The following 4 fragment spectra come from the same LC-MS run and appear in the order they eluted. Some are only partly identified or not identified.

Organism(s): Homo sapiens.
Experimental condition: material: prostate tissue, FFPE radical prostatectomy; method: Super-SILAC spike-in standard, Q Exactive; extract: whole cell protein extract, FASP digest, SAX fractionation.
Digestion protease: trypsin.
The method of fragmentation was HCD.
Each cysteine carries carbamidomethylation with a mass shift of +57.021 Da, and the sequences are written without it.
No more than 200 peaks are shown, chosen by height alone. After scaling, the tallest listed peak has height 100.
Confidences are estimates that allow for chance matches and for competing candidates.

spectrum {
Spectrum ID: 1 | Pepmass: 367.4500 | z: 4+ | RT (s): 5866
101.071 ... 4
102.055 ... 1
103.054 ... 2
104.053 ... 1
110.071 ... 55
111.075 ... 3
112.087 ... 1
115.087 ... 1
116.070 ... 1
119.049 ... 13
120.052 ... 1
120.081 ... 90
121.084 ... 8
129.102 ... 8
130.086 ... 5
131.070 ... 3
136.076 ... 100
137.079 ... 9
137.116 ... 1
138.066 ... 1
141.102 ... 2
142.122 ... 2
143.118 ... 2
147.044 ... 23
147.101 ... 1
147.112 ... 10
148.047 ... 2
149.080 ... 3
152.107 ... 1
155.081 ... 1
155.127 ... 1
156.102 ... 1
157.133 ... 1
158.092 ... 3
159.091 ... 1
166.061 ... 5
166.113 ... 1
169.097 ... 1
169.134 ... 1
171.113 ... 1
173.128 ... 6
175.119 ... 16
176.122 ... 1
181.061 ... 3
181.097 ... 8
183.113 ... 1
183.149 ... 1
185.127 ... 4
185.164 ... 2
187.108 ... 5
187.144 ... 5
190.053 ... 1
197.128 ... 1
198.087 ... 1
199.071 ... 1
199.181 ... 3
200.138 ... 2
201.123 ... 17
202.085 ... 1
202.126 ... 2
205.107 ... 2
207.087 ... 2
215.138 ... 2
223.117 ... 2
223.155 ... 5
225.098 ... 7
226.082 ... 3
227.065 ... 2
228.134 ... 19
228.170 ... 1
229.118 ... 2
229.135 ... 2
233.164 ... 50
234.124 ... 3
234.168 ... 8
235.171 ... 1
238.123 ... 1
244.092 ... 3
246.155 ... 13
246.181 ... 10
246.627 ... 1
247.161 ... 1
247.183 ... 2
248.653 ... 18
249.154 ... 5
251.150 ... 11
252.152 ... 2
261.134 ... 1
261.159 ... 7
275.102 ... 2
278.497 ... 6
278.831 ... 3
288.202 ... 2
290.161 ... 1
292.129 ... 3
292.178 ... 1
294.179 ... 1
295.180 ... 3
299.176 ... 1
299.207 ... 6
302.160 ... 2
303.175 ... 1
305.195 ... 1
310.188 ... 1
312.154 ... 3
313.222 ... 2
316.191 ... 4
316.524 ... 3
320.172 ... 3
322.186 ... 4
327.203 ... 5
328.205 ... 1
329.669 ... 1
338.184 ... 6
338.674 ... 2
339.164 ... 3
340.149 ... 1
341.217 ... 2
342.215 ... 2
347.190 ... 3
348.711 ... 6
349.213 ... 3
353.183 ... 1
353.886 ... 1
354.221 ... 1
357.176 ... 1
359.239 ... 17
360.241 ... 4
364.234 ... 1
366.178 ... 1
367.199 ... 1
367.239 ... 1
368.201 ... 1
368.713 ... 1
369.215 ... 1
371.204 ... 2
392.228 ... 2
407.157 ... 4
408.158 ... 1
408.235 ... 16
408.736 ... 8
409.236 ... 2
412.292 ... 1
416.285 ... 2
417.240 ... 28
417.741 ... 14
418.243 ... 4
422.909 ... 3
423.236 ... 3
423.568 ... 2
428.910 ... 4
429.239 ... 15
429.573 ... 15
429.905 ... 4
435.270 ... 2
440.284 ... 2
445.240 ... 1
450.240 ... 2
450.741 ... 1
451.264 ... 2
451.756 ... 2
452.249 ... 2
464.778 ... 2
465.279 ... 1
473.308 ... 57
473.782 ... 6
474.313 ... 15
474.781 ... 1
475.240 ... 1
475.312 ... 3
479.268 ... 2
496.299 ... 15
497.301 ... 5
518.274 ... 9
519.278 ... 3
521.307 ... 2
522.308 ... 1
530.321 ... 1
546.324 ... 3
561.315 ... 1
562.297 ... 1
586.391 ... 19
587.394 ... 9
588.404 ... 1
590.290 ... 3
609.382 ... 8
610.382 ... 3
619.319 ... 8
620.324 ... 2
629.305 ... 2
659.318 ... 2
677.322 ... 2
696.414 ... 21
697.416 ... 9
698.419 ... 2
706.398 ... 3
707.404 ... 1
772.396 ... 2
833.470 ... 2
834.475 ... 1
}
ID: YQDIIHSIHLAR as its M+1 isotope - highly likely
Modifications: none
Measured neutral mass: 1465.771 Da (M+1 peak)
Residues the ladder does not order: Y1-Q2
Fragment assignments:
imm Y: 136.08
imm H: 110.07
y7^2+: 417.24
y6: 696.41
y4^2+: 248.65
y3: 359.24
y1: 175.12
y7-H2O^2+: 408.24
y4: 496.30
y7^2+ isotope: 417.74
y2: 246.16
imm Y isotope: 137.08
y6 isotope: 697.42
y5: 609.38
y7-H2O^2+ isotope: 408.74
y8^2+: 473.78
IHS internal: 338.18
y7^3+: 278.50
y6^2+: 348.71
y4 isotope: 497.30
y4^2+ isotope: 249.15
b3: 407.16
y7^2+ 2nd isotope: 418.24
HLA internal: 322.19
y3 isotope: 360.24
imm Q: 101.07
y8^3+: 316.19
imm H isotope: 111.08
y7^3+ isotope: 278.83
IHS-H2O internal: 320.17
y8^3+ isotope: 316.52
b2: 292.13
y1-NH3: 158.09
y5 isotope: 610.38
y6^2+ isotope: 349.21
y4-NH3: 479.27
y7-H2O^2+ 2nd isotope: 409.24
IIHS internal: 451.26
y7: 833.47
y6 2nd isotope: 698.42
b2-NH3: 275.10
y3-NH3: 342.22
y8-H2O^2+: 464.78
y10^3+: 392.23
IHLA internal: 435.27
y5^2+: 305.20
y7 isotope: 834.48
b3 isotope: 408.16
y2 isotope: 247.16
HSIH internal: 475.24
y8-H2O^2+ isotope: 465.28
IIH internal: 364.23
y1 isotope: 176.12
y9^3+ isotope: 354.22
y9^2+: 530.32
imm R-NH3: 112.09
QDI internal: 357.18
y9^3+: 353.89

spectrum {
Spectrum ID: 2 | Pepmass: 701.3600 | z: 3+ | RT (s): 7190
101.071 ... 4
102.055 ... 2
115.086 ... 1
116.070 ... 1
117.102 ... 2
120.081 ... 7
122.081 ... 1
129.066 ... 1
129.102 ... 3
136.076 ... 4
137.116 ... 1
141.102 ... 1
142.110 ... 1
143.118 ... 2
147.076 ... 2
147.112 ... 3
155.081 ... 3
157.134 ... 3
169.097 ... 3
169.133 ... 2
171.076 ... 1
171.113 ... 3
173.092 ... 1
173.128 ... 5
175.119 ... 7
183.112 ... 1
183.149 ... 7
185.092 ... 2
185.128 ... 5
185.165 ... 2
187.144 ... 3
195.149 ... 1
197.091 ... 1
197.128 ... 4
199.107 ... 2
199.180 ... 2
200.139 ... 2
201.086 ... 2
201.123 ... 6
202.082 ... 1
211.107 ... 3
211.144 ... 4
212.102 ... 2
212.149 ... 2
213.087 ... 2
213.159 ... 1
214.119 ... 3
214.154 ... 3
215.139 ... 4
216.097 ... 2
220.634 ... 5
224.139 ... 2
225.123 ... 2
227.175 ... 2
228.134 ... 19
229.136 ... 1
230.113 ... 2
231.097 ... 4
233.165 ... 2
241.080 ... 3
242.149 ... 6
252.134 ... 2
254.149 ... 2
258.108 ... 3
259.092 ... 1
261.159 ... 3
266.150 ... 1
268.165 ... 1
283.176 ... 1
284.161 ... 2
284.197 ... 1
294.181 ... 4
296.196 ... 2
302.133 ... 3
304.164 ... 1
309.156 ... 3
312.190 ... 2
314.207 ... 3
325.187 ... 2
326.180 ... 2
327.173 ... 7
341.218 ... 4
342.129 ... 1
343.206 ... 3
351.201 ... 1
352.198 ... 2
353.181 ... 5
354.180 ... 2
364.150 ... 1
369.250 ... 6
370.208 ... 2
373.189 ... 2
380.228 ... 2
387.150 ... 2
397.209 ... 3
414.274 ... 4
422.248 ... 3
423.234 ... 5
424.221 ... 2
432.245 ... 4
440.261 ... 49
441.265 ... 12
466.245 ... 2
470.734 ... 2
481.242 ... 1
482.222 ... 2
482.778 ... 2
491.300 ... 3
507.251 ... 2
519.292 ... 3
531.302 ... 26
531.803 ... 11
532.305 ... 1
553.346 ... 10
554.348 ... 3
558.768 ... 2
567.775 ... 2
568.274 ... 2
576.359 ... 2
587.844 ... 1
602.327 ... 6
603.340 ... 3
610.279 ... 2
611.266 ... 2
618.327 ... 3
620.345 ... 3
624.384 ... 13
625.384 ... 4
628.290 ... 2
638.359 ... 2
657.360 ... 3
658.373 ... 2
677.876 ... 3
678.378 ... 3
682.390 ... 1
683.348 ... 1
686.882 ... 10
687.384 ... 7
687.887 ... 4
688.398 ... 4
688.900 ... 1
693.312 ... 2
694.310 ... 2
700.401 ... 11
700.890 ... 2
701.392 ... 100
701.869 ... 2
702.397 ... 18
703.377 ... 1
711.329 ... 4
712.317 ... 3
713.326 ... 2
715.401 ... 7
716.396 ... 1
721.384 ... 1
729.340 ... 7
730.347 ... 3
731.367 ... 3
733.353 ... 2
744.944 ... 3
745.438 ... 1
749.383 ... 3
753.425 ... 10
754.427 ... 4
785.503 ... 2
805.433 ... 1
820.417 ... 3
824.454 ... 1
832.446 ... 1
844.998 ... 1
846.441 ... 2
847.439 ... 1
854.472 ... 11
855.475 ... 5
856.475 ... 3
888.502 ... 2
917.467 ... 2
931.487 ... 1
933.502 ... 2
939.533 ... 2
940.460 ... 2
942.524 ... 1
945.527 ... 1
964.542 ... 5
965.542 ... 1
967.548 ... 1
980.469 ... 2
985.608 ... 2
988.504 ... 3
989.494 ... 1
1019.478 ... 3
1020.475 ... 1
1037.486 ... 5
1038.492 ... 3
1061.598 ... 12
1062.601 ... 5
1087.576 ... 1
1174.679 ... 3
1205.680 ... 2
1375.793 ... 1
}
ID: QLQEETPPGGPLTEALPPAR as its M+1 isotope - highly likely
Modifications: none
Measured neutral mass: 2101.058 Da (M+1 peak)
Residues the ladder does not order: Q1-L2, P8-G9, P18-A19
Fragment assignments:
y4: 440.26
y6: 624.38
y4 isotope: 441.27
y8: 854.47
y14^2+: 686.88
y5: 553.35
y7: 753.43
y14^2+ isotope: 687.38
y1: 175.12
b6: 729.34
b2: 242.15
y8 isotope: 855.48
y4-NH3: 423.23
b10: 1037.49
y4^2+: 220.63
b3-NH3: 353.18
b6-H2O: 711.33
a1: 101.07
y6 isotope: 625.38
PLT-H2O internal: 294.18
y14^2+ 2nd isotope: 687.89
y7 isotope: 754.43
y3: 343.21
PPGG internal: 309.16
y14-H2O^2+: 677.88
a2: 214.15
b6-NH3: 712.32
TEA internal: 302.13
y14-H2O^2+ isotope: 678.38
b10 isotope: 1038.49
y5 isotope: 554.35
PPGGPL internal: 519.29
y4-H2O: 422.25
y8 2nd isotope: 856.48
b6 isotope: 730.35
b10-H2O: 1019.48
b5: 628.29
b3: 370.21
GGPL internal: 325.19
b4-NH3: 482.22
b2-NH3: 225.12
PGG internal: 212.10
imm E: 102.06
y3-NH3: 326.18
y13^2+: 638.36
b2-H2O: 224.14
b5-NH3: 611.27
b3-H2O: 352.20
b5-H2O: 610.28
PLT internal: 312.19
PPG internal: 252.13
QEE internal: 387.15
b6-NH3 isotope: 713.33
b9: 980.47
GPL internal: 268.17
b10-H2O isotope: 1020.48
PPA internal: 266.15
b4-H2O: 481.24
y9: 967.55

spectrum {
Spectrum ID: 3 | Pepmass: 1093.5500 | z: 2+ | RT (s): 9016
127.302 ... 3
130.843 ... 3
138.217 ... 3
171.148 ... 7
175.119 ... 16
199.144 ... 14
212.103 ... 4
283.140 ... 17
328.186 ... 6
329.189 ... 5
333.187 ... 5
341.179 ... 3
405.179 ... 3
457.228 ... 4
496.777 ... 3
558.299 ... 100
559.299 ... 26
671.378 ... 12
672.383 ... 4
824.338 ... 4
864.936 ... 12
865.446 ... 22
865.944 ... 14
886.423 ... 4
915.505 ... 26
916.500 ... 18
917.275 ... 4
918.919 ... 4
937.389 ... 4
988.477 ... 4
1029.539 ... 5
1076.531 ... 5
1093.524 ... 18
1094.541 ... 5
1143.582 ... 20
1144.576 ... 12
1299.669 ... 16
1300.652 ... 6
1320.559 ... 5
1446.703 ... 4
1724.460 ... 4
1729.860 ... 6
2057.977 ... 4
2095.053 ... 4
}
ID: VVEEPN(deam)AFGVNNPFLPQASR - about even; VVEEPNAFGVNNPFLPQASR as its M+1 isotope - less likely
Measured neutral mass: 2185.085 Da
Fragment assignments for the leading candidate:
y5: 558.30
y8: 915.51
y5 isotope: 559.30
y16^2+: 865.45
y10: 1143.58
y8 isotope: 916.50
y1: 175.12
y12: 1299.67
b2: 199.14
y16^2+ isotope: 865.94
y10 isotope: 1144.58
y6: 671.38
a2: 171.15
b3: 328.19
y16: 1729.86
y9: 1029.54
y3: 333.19
y6 isotope: 672.38
NP internal: 212.10
b4: 457.23

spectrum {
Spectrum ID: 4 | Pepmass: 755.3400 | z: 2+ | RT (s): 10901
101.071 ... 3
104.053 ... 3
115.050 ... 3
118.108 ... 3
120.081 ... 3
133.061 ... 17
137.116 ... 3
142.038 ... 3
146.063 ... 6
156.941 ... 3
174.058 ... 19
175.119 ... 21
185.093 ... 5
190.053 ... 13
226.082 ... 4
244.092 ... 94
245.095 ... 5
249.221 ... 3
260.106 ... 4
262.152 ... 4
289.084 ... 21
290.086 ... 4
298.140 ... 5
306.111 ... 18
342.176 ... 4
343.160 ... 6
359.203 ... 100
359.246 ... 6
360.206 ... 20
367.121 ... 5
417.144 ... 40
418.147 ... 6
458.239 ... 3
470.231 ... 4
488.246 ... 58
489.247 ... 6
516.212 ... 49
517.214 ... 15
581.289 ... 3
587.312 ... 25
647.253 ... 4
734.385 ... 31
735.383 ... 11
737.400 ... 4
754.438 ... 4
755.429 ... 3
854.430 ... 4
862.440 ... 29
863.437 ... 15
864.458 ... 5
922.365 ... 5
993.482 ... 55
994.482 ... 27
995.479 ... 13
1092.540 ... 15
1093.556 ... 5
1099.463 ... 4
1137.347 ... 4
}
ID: (carb)-MDQVMQFVEPSR - almost certain
Modifications: carbamylation on the N-terminus
Measured neutral mass: 1508.665 Da
Residues the ladder does not order: M1-Q3
Fragment assignments:
y3: 359.20
DQ internal: 244.09
y4: 488.25
y8: 993.48
y6: 734.39
y7: 862.44
y8 isotope: 994.48
y5: 587.31
y1: 175.12
y3 isotope: 360.21
y7 isotope: 863.44
y9: 1092.54
y8 2nd isotope: 995.48
y6 isotope: 735.38
DQV internal: 343.16
y4 isotope: 489.25
DQ internal isotope: 245.10
PS internal: 185.09
y4-H2O: 470.23
y3-NH3: 342.18
MQ internal: 260.11
y2: 262.15
imm F: 120.08
imm M: 104.05
imm Q: 101.07